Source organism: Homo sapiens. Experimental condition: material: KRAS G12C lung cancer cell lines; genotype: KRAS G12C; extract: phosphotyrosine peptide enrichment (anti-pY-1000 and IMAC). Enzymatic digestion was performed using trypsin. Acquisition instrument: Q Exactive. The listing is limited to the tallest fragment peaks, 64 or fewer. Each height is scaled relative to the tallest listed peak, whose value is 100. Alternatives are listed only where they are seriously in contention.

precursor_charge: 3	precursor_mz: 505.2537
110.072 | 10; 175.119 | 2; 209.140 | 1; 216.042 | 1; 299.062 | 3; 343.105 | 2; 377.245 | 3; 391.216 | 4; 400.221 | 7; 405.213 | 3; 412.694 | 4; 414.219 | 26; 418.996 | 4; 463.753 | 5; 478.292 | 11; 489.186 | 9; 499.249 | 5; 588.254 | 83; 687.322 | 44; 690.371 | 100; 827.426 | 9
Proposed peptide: [+229.1629]-FTPDHVVY[+79.9663]AR
Confidence: 0.99
Molecular formula: C64[13C]4H102N16[15N]O20P
Intensity explained: 94%
Labelled peaks: 175.119 y1, 489.186 y3, 588.254 y4, 687.322 y5, 412.694 y6^2, 377.245 b1, 478.292 b2, 690.371 b4, 827.426 b5, 414.219 b5^2, 463.753 b6^2, 405.213 b5-H2O^2, 499.249 precursor-H2O^3, 343.105 VY[+79.9663] internal, 110.072 imm(H), 216.042 imm(Y(ph))